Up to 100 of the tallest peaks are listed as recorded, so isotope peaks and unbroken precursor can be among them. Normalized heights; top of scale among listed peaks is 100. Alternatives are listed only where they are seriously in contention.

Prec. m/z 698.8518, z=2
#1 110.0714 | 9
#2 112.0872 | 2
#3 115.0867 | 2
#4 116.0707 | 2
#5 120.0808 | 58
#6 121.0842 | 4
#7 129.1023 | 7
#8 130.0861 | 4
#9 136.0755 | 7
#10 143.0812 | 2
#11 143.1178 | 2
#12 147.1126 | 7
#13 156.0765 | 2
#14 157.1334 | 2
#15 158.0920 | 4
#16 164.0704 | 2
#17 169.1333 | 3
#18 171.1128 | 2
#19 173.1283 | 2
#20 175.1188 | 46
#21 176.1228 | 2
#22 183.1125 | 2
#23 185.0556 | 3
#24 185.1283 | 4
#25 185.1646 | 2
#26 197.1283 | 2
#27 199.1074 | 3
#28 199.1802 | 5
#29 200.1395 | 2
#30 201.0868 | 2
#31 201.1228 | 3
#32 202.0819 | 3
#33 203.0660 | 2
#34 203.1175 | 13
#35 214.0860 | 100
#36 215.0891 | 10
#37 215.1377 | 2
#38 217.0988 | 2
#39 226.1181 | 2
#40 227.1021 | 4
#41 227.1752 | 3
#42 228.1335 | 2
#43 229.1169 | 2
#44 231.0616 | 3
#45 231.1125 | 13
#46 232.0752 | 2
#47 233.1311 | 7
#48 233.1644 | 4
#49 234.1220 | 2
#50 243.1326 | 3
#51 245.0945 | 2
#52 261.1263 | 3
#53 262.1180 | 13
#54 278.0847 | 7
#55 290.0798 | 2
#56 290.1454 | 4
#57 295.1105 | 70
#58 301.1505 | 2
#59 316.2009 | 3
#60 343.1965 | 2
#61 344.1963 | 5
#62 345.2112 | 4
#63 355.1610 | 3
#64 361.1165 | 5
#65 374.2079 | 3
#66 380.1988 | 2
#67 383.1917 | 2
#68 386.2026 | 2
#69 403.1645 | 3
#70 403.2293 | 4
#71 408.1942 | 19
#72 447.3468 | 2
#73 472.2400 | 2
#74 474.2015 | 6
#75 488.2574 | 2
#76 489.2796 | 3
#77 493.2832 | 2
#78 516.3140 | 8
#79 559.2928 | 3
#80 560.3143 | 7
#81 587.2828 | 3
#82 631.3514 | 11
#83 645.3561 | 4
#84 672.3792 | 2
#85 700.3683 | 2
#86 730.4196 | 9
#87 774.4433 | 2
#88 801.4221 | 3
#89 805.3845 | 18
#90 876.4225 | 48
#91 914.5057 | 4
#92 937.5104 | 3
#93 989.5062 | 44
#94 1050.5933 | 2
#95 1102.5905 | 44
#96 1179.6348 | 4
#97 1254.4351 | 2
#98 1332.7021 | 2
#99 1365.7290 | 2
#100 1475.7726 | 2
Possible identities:
- FM(+15.99)IIAC(+57.02)EIIDR (firm)
Formula: C61H101N15O18S2; Calculated mass: 1395.6890 Da; Mass error: +0.0 ppm; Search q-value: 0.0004; Precursor neutral mass: 1395.689 Da; Order taken from the database: F1-M2
Fragment assignments: 175.1188 = y1, 290.1454 = y2, 403.2293 = y3, 516.3140 = y4, 645.3561 = y5, 805.3845 = y6, 876.4225 = y7, 989.5062 = y8, 1102.5905 = y9, 295.1105 = b2, 408.1942 = b3, 158.0920 = y1-NH3, 386.2026 = y3-NH3, 231.1125 = b2-CH4SO, 344.1963 = b3-CH4SO, 380.1988 = a3, 157.1334 = int(IA-CO), 185.1283 = int(IA), 199.1802 = int(II-CO), 201.1228 = int(ID-CO), 215.1377 = int(EI-CO), 227.1752 = int(II), 229.1169 = int(ID), 232.0752 = int(AC(+57.02)), 233.1311 = int(M(+15.99)I-CO), 243.1326 = int(EI), 261.1263 = int(M(+15.99)I), 290.0798 = int(C(+57.02)E), 361.1165 = int(AC(+57.02)E), 374.2079 = int(M(+15.99)II), 403.1645 = int(C(+57.02)EI), 474.2015 = int(IAC(+57.02)E), 112.0872 = immonium R-NH3, 120.0808 = immonium F, 121.0842 = immonium F isotope, 176.1228 = y1 isotope

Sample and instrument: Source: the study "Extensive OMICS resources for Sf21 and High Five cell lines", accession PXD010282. Species in the dataset: Spodoptera frugiperda and Trichoplusia ni. Sample details: strain: Sf21; material: cells; extract: tryptic peptides, high pH reversed-phase prefractionated; method: MaxQuant Andromeda peak list, HCD FTMS. The sample was digested using trypsin. These are deconvoluted peaks, so an ion of higher charge, the precursor included, can appear at its 1+ m/z.